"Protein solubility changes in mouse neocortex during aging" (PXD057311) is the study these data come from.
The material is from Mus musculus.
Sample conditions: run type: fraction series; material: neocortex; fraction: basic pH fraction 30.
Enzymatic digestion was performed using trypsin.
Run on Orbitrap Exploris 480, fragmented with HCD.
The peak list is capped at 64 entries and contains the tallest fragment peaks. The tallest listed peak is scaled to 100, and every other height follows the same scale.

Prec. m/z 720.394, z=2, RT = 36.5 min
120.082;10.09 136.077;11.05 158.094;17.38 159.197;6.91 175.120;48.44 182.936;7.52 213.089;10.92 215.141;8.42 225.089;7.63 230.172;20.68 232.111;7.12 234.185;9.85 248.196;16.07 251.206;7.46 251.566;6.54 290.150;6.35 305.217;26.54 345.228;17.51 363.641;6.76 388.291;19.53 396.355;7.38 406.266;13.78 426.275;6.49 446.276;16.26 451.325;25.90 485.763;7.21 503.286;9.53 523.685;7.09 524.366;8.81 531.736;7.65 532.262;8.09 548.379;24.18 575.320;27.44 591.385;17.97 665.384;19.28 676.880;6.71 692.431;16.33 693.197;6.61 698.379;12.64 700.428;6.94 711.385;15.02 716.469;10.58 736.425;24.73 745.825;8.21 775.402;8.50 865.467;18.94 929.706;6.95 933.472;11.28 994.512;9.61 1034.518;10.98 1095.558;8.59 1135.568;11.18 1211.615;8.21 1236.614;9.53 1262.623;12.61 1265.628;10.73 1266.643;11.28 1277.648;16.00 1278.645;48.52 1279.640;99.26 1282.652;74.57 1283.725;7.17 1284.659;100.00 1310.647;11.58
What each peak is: 158.094 y1-NH3; 175.120 y1; 305.217 intact tag; 345.228 y3; 406.266 b1; 446.276 y4; 575.320 y5; 665.384 b4; 711.385 precursor-H2O^2+; 736.425 b5; 775.402 y7; 865.467 b6; 933.472 y9; 994.512 b7; 1034.518 y10; 1095.558 b8
Potential peptides:
  [TMTpro]-TTSAAEETIGR (prob. 99%)
PTMs: a TMTpro tag on the N-terminus
Theoretical neutral mass: 1438.7588 Da
Matched intensity: 27%
Backbone bonds with an ion: 8 of 10
From protein: A-kinase anchor protein 9 (Akap9, Q70FJ1)
Residues: 1702-1712
Species: Mus musculus
Order not fixed by the main ion series: S3-A4, I9-G10